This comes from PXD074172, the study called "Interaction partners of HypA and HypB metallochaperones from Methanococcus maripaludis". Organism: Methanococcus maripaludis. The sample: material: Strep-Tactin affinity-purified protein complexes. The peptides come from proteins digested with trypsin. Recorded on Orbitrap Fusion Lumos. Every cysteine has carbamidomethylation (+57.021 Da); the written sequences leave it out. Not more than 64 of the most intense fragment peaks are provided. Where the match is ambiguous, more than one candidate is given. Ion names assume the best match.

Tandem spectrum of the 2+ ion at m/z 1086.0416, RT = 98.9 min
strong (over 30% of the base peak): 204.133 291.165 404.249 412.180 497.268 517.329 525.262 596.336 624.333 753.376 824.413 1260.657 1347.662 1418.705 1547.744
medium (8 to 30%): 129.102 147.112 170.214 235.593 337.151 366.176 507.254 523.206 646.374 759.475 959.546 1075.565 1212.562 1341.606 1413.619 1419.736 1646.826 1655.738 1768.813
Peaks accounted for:
129.102	y1-H2O
147.112	y1
204.133	y2
291.165	y3
404.249	y4
412.180	b4
497.268	a5
507.254	b5-H2O
517.329	y5
525.262	b5
596.336	a6
624.333	b6
646.374	y6
753.376	b7
824.413	b8
959.546	y9
1212.562	b11
1260.657	y11
1341.606	b12
1347.662	y12
1418.705	y13
1547.744	y14
1646.826	y15
Top candidate: KN(-17.03)GELVEASWDEALELISGK
How sure: possible
Also possible: KN(-17.03)GELVEASWDEAIELISGK [unlikely]
I/L variants: identical fragment masses.
Observed mass: 2170.069 Da